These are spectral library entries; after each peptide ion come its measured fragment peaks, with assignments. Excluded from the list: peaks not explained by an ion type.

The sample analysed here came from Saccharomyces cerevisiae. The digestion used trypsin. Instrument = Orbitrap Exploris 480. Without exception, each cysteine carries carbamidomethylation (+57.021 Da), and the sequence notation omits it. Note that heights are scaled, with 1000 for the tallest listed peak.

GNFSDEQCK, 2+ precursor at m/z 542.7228
- (120.08 697) immonium F
- (129.10 131) y(1)-H2O
- (147.11 139) y(1)
- (155.05 203) b(2)-NH3
- (172.07 644) b(2)
- (290.12 139) y(2)-NH3
- (307.14 436) y(2)
- (418.18 206) y(3)-NH3
- (460.17 126) int SDEQ
- (564.25 295) y(4)
- (679.27 506) y(5)
- (766.30 1000) y(6)
- (913.37 220) y(7)
Match probability: 99%

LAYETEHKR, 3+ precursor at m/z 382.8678
- (102.06 91) immonium E
- (110.07 228) immonium H
- (136.08 1000) immonium Y
- (157.13 406) a(2)
- (175.12 319) y(1)
- (185.13 150) b(2)
- (207.11 541) int AY-CO
- (220.64 69) y(3)++
- (235.11 165) int AY
- (265.12 272) int YE-CO
- (266.16 50) int HK
- (276.16 46) y(4)-H2O++
- (293.11 175) int YE
- (303.21 56) y(2)
- (335.69 231) y(5)++
- (391.20 267) y(6)-H2O++
- (400.21 234) y(6)++
- (440.27 264) y(3)
- (472.73 111) y(7)-H2O++
- (473.23 55) y(7)-NH3++
- (481.74 403) y(7)++
- (508.25 66) y(8)-H2O++
- (517.25 326) y(8)++
- (569.32 195) y(4)
- (670.36 862) y(5)
- (781.40 146) y(6)-H2O
- (782.37 90) y(6)-NH3
- (799.41 750) y(6)
- (962.48 60) y(7)
Match probability: 99%